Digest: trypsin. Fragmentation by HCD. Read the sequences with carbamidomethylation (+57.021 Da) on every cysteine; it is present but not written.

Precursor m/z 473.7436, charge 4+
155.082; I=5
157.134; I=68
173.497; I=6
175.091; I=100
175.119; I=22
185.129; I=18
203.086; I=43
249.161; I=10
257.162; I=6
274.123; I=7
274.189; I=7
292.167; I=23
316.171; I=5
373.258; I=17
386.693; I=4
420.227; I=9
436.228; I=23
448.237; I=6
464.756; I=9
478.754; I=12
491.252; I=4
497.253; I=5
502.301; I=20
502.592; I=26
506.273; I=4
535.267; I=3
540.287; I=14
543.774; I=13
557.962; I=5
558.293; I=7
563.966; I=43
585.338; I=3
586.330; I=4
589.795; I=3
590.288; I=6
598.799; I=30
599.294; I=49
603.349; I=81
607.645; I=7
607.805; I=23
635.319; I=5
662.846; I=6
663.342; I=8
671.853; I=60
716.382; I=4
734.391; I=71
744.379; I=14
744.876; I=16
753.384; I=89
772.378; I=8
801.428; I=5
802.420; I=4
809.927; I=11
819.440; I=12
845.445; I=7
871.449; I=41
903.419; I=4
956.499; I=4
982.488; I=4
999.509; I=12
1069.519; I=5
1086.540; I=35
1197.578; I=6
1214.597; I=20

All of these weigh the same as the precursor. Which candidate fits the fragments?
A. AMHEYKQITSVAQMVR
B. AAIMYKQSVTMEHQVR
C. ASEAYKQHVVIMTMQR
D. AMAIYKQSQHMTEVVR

D (AMAIYKQSQHMTEVVR). b and y ions matched: 7 for A, 12 for B, 3 for C and 24 for D.

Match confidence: 99%
Peak annotations: int. AI-CO (157.134); a2 (175.091); y1 (175.119); int. AI (185.129); b2 (203.086); y2-NH3 (257.162); b3 (274.123); y2 (274.189); int. YK (292.167); int. MAI (316.171); y3 (373.258); int. YKQ (420.227); y7++ (436.228); y11+++ (448.237); y8-H2O++ (491.252); y4 (502.301); y12+++ (502.592); y13+++ (540.287); y9++ (543.774); y14+++ (563.966); y5-H2O (585.338); y10-H2O++ (598.799); y10-NH3++ (599.294); y5 (603.349); y15+++ (607.645); y10++ (607.805); y11-H2O++ (662.846); y11-NH3++ (663.342); y11++ (671.853); y6-H2O (716.382); y6 (734.391); y12-H2O++ (744.379); y12-NH3++ (744.876); y12++ (753.384); y13++ (809.927); y14++ (845.445); y7 (871.449); y8-NH3 (982.488); y8 (999.509); y9-NH3 (1069.519); y9 (1086.540); y10-NH3 (1197.578); y10 (1214.597)